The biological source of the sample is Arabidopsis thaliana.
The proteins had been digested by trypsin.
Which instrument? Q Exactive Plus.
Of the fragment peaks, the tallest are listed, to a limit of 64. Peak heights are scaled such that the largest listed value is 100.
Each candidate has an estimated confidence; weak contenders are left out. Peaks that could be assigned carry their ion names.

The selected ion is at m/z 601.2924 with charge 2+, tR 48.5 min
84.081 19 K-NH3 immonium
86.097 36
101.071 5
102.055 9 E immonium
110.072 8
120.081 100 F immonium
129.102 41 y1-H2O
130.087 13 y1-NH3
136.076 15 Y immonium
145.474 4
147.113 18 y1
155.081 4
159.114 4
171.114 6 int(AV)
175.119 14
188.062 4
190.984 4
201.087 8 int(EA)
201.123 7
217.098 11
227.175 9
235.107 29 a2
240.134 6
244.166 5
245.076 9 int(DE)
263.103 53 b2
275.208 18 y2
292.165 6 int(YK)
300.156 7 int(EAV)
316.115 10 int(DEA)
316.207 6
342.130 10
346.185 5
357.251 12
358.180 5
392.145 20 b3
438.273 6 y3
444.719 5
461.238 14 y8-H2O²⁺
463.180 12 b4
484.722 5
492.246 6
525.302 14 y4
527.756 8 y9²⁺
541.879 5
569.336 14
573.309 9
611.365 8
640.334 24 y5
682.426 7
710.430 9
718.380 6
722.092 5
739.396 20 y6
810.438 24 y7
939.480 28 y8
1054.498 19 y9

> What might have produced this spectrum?
FDEAVDSYKK - 0.99

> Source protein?
Hsp70-Hsp90 organizing protein 3 (HOP3, Q9STH1), residues 86 to 95 (shared; other genes: 3).

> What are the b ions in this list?
b2, b3 and b4.